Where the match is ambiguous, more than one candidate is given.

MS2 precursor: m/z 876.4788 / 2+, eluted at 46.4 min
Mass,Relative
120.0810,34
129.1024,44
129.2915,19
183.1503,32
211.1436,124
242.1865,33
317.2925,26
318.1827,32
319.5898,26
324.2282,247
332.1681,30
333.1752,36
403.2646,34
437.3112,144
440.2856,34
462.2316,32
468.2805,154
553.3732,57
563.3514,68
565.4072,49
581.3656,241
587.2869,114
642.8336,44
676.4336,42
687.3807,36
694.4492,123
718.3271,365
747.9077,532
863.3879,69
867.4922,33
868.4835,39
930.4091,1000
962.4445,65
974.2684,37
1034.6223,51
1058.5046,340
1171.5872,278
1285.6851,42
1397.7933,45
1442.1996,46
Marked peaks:
930.4091  y9
747.9077  y14++
718.3271  y7
1058.5046  y10
1171.5872  y11
324.2282  int. LPL
581.3656  b6
468.2805  b5
437.3112  int. LPLL
211.1436  int. LP
694.4492  b7
587.2869  y6
563.3514  b6-H2O
553.3732  a6
1034.6223  b10
565.4072  int. PLLLK
642.8336  y12++
676.4336  b7-H2O
403.2646  b8-NH3++
440.2856  a5
242.1865  int. LK
183.1503  int. LP-CO
Potential peptides:
1) SGLPLLLKPDMPNGSGR	90%
Modifications: none
Formula: C76H130N22O23S
Precursor mass error: +1.7 ppm
Matched intensity: 86%

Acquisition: In terms of species, the sample is from Homo sapiens. The digesting enzyme was trypsin. Precursor fragmentation: HCD.